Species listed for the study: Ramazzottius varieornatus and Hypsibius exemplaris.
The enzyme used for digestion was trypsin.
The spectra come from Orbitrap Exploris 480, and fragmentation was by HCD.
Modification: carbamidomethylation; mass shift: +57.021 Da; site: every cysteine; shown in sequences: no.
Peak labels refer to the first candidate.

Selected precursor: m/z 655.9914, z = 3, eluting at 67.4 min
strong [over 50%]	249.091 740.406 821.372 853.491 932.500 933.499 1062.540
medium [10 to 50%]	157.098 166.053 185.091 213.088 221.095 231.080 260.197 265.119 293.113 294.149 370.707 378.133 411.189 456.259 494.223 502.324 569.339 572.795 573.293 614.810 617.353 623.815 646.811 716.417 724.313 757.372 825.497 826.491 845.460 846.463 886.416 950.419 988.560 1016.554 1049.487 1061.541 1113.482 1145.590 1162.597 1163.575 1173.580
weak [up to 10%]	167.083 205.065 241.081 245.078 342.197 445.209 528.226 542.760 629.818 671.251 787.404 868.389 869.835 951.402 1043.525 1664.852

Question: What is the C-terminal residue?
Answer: Lysine [K].

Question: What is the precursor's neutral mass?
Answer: 1964.952 Da [(m/z − 1.00728) × 3].

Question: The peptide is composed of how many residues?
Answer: 17 residues.

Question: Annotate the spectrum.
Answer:
294.149 → y2 +M(+15.99)K
494.223 → y4 +AE
724.313 → y6 +TE
821.372 → y7 +P
411.189 → y7^2
950.419 → y8 +E
1113.482 → y9 +Y
456.259 → b4
569.339 → b5 +I
342.197 → b6^2 +N
740.406 → b7 +G
370.707 → b7^2
853.491 → b8 +L
1016.554 → b9 +Y
1145.590 → b10 +E
573.293 → b10^2
757.372 → y7-CH4SO
886.416 → y8-CH4SO
1049.487 → y9-CH4SO
825.497 → a8
988.560 → a9

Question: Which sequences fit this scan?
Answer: RADIINGLYEPTEAEM(+15.99)K (99%)
Another precursor seems to contribute: M(+15.99)TESEVDEILK, 2+, precursor 655.31. Ions: b2 249.091, y2 260.197, b3 378.133, y4 502.324, y5 617.353, y6 716.417, y7 845.460, y8 932.500, y9 1061.541